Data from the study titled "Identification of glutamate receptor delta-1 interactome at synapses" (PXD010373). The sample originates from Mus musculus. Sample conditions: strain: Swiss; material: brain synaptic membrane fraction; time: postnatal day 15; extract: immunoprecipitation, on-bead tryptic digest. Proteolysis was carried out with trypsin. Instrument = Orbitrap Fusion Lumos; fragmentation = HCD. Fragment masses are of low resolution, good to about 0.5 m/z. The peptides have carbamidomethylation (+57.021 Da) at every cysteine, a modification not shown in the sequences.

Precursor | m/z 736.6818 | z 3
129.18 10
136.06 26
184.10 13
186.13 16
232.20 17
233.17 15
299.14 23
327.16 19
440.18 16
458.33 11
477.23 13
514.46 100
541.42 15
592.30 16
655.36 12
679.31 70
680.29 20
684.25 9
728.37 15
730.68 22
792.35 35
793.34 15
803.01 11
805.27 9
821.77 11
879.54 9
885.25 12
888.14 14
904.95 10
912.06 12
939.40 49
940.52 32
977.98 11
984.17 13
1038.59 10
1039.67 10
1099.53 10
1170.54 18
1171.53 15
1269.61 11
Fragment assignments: imm(Y) at 136.06; a2 at 299.14; b2 at 327.16; b3 at 440.18; y4 at 477.23; b10-H2O 2+ at 541.42; y5 at 592.30; y6 at 679.31; y6 13C at 680.29; parent-H2O 3+ at 730.68; y7 at 792.35; y7 13C at 793.34; y17 2+ at 885.25; y8 at 939.40; y8 13C at 940.52; y9 at 1038.59; b10 at 1099.53; b11 at 1170.54; b11 13C at 1171.53; b12 at 1269.61
Top candidate: YYLATDPMSGAVFLSDTNSR [90%]
Modifications: none | Formula: C97H146N24O33S | Calculated mass: 2207.0205 Da | Explained intensity: 58% | Backbone bonds with an ion: 9 of 19 | Residues the ladder does not order: A4-G10, T17-R20